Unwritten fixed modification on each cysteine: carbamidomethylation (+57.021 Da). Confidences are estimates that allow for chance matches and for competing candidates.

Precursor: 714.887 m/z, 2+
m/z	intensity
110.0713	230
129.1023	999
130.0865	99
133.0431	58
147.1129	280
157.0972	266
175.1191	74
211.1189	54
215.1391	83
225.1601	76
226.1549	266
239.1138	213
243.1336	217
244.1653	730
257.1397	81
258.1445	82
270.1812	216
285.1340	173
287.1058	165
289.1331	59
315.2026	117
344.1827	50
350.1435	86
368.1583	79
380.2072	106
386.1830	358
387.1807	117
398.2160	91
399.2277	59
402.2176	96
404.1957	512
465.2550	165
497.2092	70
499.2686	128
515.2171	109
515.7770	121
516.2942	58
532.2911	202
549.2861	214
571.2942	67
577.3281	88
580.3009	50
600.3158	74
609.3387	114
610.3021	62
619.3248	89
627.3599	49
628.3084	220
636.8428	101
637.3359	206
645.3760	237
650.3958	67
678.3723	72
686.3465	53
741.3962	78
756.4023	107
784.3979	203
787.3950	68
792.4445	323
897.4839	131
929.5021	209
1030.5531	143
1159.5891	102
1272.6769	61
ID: GVLETHFLKCPK
Assignment confidence: 0.99
Calculated monoisotopic mass: 1427.7595 Da; Measured neutral mass: 1427.759 Da; Order not shown by the fragments: G1-V2
Peak assignments: 147.1129 y1; 244.1653 y2; 404.1957 y3; 532.2911 y4; 645.3760 y5; 792.4445 y6; 929.5021 y7; 465.2550 y7²⁺; 1030.5531 y8; 515.7770 y8²⁺; 1159.5891 y9; 580.3009 y9²⁺; 1272.6769 y10; 636.8428 y10²⁺; 157.0972 b2; 270.1812 b3; 399.2277 b4; 637.3359 b6; 784.3979 b7; 897.4839 b8; 130.0865 y1-NH3; 226.1549 y2-H2O; 386.1830 y3-H2O; 571.2942 y9-H2O²⁺; 619.3248 b6-H2O; 129.1023 a2; 609.3387 a6; 756.4023 a7; 211.1189 internal-TH-CO; 215.1391 internal-LE-CO; 239.1138 internal-TH; 243.1336 internal-LE; 257.1397 internal-HF-CO; 285.1340 internal-HF; 289.1331 internal-KC; 344.1827 internal-LET; 350.1435 internal-ETH-H2O; 368.1583 internal-ETH; 398.2160 internal-HFL; 402.2176 internal-LKC; 499.2686 internal-THFL; 549.2861 internal-FLKC; 110.0713 imm(H); 133.0431 imm(C(cam))

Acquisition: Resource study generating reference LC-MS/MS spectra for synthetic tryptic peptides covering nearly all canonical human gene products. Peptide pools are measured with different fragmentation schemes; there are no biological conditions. Sample conditions: run type: standard. Fragmentation by HCD. Origin: chemical peptide synthesis.